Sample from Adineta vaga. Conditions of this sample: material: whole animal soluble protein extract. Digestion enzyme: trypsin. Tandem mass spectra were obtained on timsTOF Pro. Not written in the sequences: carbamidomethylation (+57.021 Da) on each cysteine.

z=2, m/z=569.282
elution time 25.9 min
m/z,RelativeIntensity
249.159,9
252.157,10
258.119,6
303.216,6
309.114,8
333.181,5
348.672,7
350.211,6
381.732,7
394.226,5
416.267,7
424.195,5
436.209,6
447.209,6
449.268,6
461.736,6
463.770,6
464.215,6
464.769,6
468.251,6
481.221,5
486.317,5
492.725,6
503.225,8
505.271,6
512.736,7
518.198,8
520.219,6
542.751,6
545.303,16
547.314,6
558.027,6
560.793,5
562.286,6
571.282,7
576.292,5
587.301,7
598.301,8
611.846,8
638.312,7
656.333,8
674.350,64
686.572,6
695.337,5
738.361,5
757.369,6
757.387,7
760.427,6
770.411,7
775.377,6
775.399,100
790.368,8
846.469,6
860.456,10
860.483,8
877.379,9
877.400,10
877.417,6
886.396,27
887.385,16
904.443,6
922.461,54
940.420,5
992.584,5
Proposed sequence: TNFTEEQIR
Match confidence: very strong, 99%
Could also be: none
Modified residues: none
Elemental formula: C48H76N14O18
Theoretical neutral mass: 1136.5462 Da
Neutral mass: 1136.549 Da
Peak labels: y3 = 416.27; y7^2+ = 461.74; b4 = 464.22; y4 = 545.30; y5-H2O = 656.33; y5 = 674.35; y6-H2O = 757.39; y6 = 775.40; y7-H2O = 904.44; y7 = 922.46